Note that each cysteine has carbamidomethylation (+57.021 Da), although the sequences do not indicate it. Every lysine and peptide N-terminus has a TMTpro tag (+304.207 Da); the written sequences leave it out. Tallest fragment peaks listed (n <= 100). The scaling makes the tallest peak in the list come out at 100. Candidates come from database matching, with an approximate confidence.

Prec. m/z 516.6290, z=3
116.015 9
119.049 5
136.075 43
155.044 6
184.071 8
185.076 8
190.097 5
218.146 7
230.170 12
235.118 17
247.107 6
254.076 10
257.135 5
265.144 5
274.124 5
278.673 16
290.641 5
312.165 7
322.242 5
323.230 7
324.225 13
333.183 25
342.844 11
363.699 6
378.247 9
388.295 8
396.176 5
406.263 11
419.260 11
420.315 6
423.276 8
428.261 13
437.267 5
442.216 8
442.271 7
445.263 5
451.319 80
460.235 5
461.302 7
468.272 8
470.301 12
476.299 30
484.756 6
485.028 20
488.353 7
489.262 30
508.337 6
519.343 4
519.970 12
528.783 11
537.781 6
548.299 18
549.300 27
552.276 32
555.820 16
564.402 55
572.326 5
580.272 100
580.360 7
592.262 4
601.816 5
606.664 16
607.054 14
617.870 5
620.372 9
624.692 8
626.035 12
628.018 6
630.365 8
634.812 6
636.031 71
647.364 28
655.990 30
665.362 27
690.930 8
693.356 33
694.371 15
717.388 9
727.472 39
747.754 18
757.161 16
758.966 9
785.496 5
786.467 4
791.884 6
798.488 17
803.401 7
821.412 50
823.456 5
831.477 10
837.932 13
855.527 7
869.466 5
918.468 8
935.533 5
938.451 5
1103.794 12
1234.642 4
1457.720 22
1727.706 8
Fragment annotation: imm. Y 136.075 | y4^2 428.261 | y1 451.319 | y5-NH3^2 476.299 | a2 552.276 | y2 564.402 | b2 580.272 | a3 665.362 | b3 693.356 | y3 727.472 | b4-H2O 803.401 | b4 821.412 | y4 855.527
Putative peptide: DCIQYIK
Est. probability: 95%
Also possible: none
Modified residues: only the fixed ones
Elemental formula: C57[13C]14H116N12[15N]4O19S
Calculated mass: 1546.8674 Da
Precursor mass error: -1.5 ppm
Cleavages seen: 5 of 6
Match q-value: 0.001
From protein: Structural maintenance of chromosomes protein 1A (SMC1A, Q14683)
Location: 555-561
Order not shown by the fragments: D1-C2

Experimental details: Species: Homo sapiens. Sample details: run type: fraction series; material: spinal cord tissue; extract: high-pH reversed-phase peptide fraction; fraction: 87. Enzyme used for proteolysis: trypsin. Mass spectrometer: Orbitrap Astral. Fragmentation method: HCD.